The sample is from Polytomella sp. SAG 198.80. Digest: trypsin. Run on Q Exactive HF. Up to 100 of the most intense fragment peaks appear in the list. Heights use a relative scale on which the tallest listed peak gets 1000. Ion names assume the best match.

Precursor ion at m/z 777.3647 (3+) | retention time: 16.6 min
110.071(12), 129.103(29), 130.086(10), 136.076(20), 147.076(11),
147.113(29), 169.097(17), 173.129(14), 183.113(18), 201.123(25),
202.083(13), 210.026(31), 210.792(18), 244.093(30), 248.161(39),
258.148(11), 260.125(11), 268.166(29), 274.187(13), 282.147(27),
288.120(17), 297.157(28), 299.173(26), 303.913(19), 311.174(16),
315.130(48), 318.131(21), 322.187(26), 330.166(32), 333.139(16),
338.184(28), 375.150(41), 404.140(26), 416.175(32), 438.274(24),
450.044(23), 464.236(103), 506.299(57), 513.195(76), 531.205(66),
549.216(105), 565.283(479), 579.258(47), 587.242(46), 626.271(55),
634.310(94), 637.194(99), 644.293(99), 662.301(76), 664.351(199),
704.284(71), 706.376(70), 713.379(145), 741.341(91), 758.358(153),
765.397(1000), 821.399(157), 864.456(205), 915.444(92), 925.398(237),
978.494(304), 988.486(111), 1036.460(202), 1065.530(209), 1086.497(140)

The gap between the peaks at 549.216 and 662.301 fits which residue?
The match is leucine or isoleucine (L/I): gap 113.085, residue mass 113.084.

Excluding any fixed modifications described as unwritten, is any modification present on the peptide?
None.

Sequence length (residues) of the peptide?
The peptide has 23 residues.

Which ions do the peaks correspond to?
129.103  y1-H2O
130.086  y1-NH3
147.076  a2
147.113  y1
173.129  internal-VT-CO
183.113  internal-VT-H2O
201.123  internal-VT
202.083  internal-SN
244.093  b3-H2O
248.161  y2
260.125  internal-SAT
288.120  internal-ATD
315.130  b4-H2O
318.131  internal-TSE
330.166  internal-TDI
333.139  b4
375.150  internal-SATD
404.140  internal-SDSN
416.175  b5-H2O
464.236  y4
531.205  b6-H2O
549.216  b6
565.283  y5
644.293  b7-H2O
662.301  b7
664.351  y6
765.397  y7

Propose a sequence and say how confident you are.
SSSATDIVTSDSNSNVTVTSETK - 0.99

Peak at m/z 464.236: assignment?
Identity of m/z 464.236: y4 - the last 4 residues (SETK), charge 1+.

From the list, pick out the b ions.
b4, b6 and b7.

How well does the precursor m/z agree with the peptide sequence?
m/z (calc) = 777.3662; error = -2.0 ppm.

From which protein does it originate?
Uncharacterized protein (PPAR00522_LOCUS695, A0A7S0UMR7, Polytomella parva), residues 37 to 59.